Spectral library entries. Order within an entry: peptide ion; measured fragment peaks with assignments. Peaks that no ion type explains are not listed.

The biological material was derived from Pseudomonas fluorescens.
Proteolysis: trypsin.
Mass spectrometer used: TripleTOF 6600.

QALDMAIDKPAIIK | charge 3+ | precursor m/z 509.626
Mz=86.097 y=26 assignment=Imm-L/I, Mz=129.103 y=4 assignment=y1-H2O, Mz=147.111 y=4 assignment=y1, Mz=373.281 y=2 assignment=y3, Mz=410.205 y=2 assignment=b4-H2O, Mz=411.187 y=5 assignment=b4-NH3, Mz=541.240 y=3 assignment=b5-H2O, Mz=541.368 y=11 assignment=y5, Mz=542.239 y=3 assignment=b5-NH3, Mz=550.337 y=5 assignment=y10++,
Mz=612.280 y=8 assignment=b6-H2O, Mz=664.386 y=10 assignment=y12++, Mz=784.489 y=9 assignment=y7, Mz=897.575 y=4 assignment=y8, Mz=968.614 y=2 assignment=y9, Mz=1214.686 y=13 assignment=y11, Mz=1526.867 y=100 assignment=parent
Reliability: near certain, 99%

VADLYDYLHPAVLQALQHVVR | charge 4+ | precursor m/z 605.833
Mz=86.098 y=7 assignment=Imm-L/I, Mz=136.075 y=2 assignment=Imm-Y, Mz=143.120 y=8 assignment=a2, Mz=171.116 y=7 assignment=b2, Mz=175.120 y=1 assignment=y1, Mz=268.168 y=1 assignment=PAV internal, Mz=286.139 y=3 assignment=b3, Mz=510.313 y=2 assignment=y4, Mz=529.243 y=1 assignment=DYLH internal, Mz=638.372 y=4 assignment=y5,
Mz=712.410 y=2 assignment=y18+++, Mz=750.741 y=4 assignment=y19+++, Mz=774.427 y=3 assignment=y20+++, Mz=822.500 y=6 assignment=y7, Mz=950.554 y=4 assignment=y8, Mz=1063.637 y=3 assignment=y9, Mz=1187.569 y=1 assignment=b10, Mz=1233.747 y=1 assignment=y11, Mz=1330.795 y=13 assignment=y12, Mz=1467.851 y=4 assignment=y13,
Mz=1859.035 y=4 assignment=y16, Mz=2022.104 y=3 assignment=y17, Mz=2420.314 y=100 assignment=parent
Reliability: near certain, 99%

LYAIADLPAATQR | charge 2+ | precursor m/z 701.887
Mz=86.096 y=5 assignment=Imm-L/I, Mz=136.076 y=2 assignment=Imm-Y, Mz=175.117 y=2 assignment=y1, Mz=249.160 y=6 assignment=a2, Mz=277.155 y=7 assignment=b2, Mz=348.193 y=13 assignment=b3, Mz=419.229 y=2 assignment=YAIA internal, Mz=433.279 y=3 assignment=a4, Mz=457.243 y=3 assignment=y4-H2O, Mz=461.274 y=5 assignment=b4,
Mz=532.312 y=2 assignment=b5, Mz=643.350 y=55 assignment=y6, Mz=647.336 y=8 assignment=b6, Mz=760.422 y=10 assignment=b7, Mz=871.459 y=41 assignment=y8, Mz=942.500 y=50 assignment=y9, Mz=1055.580 y=15 assignment=y10, Mz=1126.621 y=23 assignment=y11, Mz=1402.760 y=100 assignment=parent
Reliability: near certain, 99%

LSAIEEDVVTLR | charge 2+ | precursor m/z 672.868
Mz=86.096 y=4 assignment=Imm-L/I, Mz=173.127 y=4 assignment=a2, Mz=201.124 y=2 assignment=b2, Mz=254.151 y=2 assignment=b3-H2O, Mz=272.162 y=2 assignment=b3, Mz=367.229 y=1 assignment=b4-H2O, Mz=389.248 y=4 assignment=y3, Mz=488.310 y=5 assignment=y4, Mz=514.284 y=2 assignment=b5, Mz=664.365 y=3 assignment=parent-NH3++,
Mz=702.408 y=9 assignment=y6, Mz=831.457 y=21 assignment=y7, Mz=857.430 y=1 assignment=b8, Mz=942.487 y=2 assignment=y8-H2O, Mz=956.487 y=1 assignment=b9, Mz=960.498 y=53 assignment=y8, Mz=1073.577 y=8 assignment=y9, Mz=1231.653 y=4 assignment=y11, Mz=1344.738 y=100 assignment=parent
Reliability: near certain, 99%